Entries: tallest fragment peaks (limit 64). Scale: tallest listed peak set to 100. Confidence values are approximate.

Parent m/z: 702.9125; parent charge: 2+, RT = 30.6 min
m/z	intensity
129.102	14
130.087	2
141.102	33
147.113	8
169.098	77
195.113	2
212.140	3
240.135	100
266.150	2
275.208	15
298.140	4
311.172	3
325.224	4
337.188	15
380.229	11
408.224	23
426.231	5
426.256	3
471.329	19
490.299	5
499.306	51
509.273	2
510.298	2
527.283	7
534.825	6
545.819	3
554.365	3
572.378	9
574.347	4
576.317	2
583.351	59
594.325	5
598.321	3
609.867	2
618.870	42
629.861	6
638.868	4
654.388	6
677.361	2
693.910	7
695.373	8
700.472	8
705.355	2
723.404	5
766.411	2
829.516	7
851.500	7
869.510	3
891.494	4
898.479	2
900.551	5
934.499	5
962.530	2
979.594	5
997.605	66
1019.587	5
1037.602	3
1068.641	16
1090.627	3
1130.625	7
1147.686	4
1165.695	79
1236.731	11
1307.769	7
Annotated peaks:
mz,ion
147.113,y1
275.208,y2
471.329,y4
572.378,y5
700.472,y6
829.516,y7
900.551,y8
997.605,y9
499.306,y9^2+
1068.641,y10
534.825,y10^2+
1165.695,y11
583.351,y11^2+
1236.731,y12
618.870,y12^2+
1307.769,y13
654.388,y13^2+
169.098,b2
240.135,b3
337.188,b4
408.224,b5
576.317,b7
705.355,b8
934.499,b10
1130.625,b12
629.861,b13^2+
129.102,y1-H2O
130.087,y1-NH3
554.365,y5-H2O
979.594,y9-H2O
490.299,y9-H2O^2+
1147.686,y11-H2O
574.347,y11-H2O^2+
609.867,y12-H2O^2+
141.102,a2
212.140,a3
380.229,a5
677.361,a8
693.910,p-H2O^2+
266.150,internal-PAP
298.140,internal-PAE
311.172,internal-AAPA
325.224,internal-PVK
527.283,internal-PAEKT
594.325,internal-PAPAEK
Shortlist: {"PAAPAPAEKTPVKK": "confident, 99%"}
Intensity explained: 92% | Cleavages seen: 12 of 13 | Observed mass: 1403.810 Da

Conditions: The sample was obtained from Homo sapiens. Sample details: clinical group: histologically normal; time: fetal; material: liver; extract: basic reversed-phase peptide fractionation; method: basic reversed-phase fractionation, LTQ Orbitrap Elite; fraction: 12. These are HCD spectra.